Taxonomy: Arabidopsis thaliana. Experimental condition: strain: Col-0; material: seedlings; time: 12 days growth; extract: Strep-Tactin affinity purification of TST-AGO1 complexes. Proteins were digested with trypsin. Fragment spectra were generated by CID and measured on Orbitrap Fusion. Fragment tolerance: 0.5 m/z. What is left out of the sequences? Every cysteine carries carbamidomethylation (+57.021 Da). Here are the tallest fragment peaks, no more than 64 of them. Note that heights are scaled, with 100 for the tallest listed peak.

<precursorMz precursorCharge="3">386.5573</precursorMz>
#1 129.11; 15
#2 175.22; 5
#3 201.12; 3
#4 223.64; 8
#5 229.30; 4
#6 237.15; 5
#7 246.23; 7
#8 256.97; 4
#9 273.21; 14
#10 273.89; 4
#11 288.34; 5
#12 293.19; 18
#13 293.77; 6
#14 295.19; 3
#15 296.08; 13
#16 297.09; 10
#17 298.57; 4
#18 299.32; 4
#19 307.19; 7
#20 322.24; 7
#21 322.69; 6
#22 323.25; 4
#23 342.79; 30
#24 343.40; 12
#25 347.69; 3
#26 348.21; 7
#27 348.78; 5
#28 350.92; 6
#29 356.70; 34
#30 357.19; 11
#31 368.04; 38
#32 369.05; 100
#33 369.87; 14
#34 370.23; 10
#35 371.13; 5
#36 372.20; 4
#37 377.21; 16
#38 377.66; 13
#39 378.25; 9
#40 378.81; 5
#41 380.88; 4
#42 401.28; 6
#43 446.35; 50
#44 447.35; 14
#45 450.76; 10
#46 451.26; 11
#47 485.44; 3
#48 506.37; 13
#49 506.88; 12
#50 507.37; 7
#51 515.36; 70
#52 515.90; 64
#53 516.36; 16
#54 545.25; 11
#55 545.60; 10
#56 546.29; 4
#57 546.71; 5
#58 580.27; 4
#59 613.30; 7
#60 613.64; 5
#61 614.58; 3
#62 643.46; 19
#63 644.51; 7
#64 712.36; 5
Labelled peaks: 246.23 y2 +VK | 446.35 y4 +AE | 545.25 y5 +V | 273.21 y5^2+ | 451.26 y8^2+ +NKL | 515.36 y9^2+ +E | 368.04 y10^3+ +A | 129.11 b2 +GA | 613.30 b6 | 307.19 b6^2+ | 712.36 b7 +V | 356.70 b7^2+ | 506.37 b10^2+ or y9-H2O^2+ | 447.35 y4 isotope
Plausible peptides:
* GAENKLVAEVK (confident)
Modified residues: none
Elemental formula: C50H88N14O17
Calculated monoisotopic mass: 1156.6452 Da
Mass error: +4.2 ppm
Intensity explained: 35%
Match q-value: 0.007
Neutral mass: 1156.650 Da